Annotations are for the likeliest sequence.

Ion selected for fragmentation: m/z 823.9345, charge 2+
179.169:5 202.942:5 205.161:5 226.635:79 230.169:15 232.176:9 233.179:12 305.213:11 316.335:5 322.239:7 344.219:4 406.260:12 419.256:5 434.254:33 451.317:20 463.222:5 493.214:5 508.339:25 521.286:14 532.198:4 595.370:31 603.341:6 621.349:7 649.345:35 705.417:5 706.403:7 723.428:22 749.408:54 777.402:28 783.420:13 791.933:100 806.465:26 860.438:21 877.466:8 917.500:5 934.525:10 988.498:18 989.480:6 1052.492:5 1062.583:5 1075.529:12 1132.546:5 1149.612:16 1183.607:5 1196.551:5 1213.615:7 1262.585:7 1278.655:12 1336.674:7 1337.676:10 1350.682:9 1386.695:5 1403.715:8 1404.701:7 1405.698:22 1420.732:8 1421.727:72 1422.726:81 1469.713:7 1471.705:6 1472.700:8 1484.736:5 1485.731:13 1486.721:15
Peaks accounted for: 791.933 = parent-CH4SO++, 749.408 = a4+, 649.345 = b3+, 434.254 = b1+, 595.370 = y3+, 777.402 = b4+, 806.465 = y5-CH4SO+, 508.339 = y2+, 723.428 = y4+, 860.438 = b5-CH4SO+, 451.317 = y1+, 988.498 = b6-CH4SO+, 1149.612 = y8-CH4SO+, 521.286 = b2+, 1075.529 = b7-CH4SO+, 406.260 = a1+, 305.213 = cleaved tag, 934.525 = y6-CH4SO+, 706.403 = y4-NH3+, 1213.615 = y8+, 621.349 = a3+, 1062.583 = y7-CH4SO+, 705.417 = y4-H2O+, 1196.551 = b8+, 1132.546 = b8-CH4SO+, 1052.492 = b6+
Top candidate: [+304.2071]-ESQQM[+15.9949]QSGK[+304.2071]
ID confidence: 99%
Molecular formula: C55[13C]14H117N15[15N]4O24S; Calculated mass: 1645.8591 Da; Error: -2.8 ppm; Bonds covered: 8 of 8; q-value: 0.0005; Observed mass: 1645.854 Da; Order taken from the database: none

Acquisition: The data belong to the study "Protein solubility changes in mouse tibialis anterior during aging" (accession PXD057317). organism=Mus musculus. Tissue fractions run on short SDS gels, in-gel trypsin digestion, 18-plex TMT labelling, pooled, basic pH reverse-phase HPLC fractionation, nano C18 LC-MS/MS (90 min) on Orbitrap Exploris 480, data-dependent HCD. Recorded for this sample: material: tibialis anterior muscle; fraction: 54. Proteins were proteolysed with trypsin. Recorded with HCD fragmentation (instrument: Orbitrap Exploris 480).